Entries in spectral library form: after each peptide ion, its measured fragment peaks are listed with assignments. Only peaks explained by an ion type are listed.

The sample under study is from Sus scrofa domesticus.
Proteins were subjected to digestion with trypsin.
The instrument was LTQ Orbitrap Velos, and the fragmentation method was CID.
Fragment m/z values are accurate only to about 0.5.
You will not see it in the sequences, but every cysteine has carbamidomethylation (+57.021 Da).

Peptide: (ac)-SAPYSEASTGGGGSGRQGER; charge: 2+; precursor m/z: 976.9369
433.33 9 a4
461.18 9 b4
471.30 10 y4-H2O
480.72 7 y10(2+)
489.32 22 y4
530.19 17 b5-H2O
548.16 20 b5
559.76 11 y12(2+)
639.02 100 y14(2+)
659.31 10 b6-H2O
730.47 11 b7-H2O
746.83 12 y16(2+)
748.43 8 b7
772.47 11 y7-NH3
829.36 14 y8-NH3
877.17 63 y18(2+)
886.47 27 y9-NH3
887.53 14 y9-NH3+i
903.56 26 y9
904.57 12 y9+i
912.64 22 y19(2+)
1000.49 68 y11-NH3
1001.53 21 y11-NH3+i
1017.61 8 y11
1101.56 33 y12-NH3
1102.53 24 y12-NH3+i
1188.49 56 y13-NH3
1189.52 23 y13-NH3+i
1205.61 9 y13
1259.68 56 y14-NH3
1260.53 20 y14-NH3+i
1475.67 25 y16-NH3
1476.65 11 y16-NH3+i
1778.75 44 b19
1779.88 38 b19+i
Probability correct: 99%